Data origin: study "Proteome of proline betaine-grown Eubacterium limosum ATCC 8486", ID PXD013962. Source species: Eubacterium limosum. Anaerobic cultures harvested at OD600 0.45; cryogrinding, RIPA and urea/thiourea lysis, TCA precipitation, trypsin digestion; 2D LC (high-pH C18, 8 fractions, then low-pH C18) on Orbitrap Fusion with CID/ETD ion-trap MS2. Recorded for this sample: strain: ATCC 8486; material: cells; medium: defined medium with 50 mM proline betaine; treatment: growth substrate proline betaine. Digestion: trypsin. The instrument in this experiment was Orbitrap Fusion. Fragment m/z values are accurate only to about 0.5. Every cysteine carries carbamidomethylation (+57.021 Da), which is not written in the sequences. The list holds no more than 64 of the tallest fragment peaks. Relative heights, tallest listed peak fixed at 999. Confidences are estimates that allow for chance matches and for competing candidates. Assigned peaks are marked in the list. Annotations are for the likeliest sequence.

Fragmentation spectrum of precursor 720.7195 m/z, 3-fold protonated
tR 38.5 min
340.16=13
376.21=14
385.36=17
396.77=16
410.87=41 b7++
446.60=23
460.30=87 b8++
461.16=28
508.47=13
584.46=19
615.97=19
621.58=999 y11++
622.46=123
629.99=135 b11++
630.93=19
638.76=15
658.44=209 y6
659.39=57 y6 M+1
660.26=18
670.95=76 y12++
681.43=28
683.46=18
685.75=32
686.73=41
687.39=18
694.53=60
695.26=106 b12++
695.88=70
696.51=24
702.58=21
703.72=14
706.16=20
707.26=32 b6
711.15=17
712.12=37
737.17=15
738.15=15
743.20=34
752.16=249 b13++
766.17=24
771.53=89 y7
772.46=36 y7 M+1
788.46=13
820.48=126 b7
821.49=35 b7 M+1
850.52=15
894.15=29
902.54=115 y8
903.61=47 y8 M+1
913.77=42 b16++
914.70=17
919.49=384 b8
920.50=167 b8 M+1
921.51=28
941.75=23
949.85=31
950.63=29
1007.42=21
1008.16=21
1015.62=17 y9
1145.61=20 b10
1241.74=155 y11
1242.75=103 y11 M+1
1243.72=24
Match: KEDGYNIVPEIMIPLIGMK
ID confidence: firm, 99%
Modifications: none
Mass error: -0.2 ppm
Observed mass: 2159.137 Da
Residues whose order the peaks leave open: K1-N6, P9-E10, P14-I16, G17-K19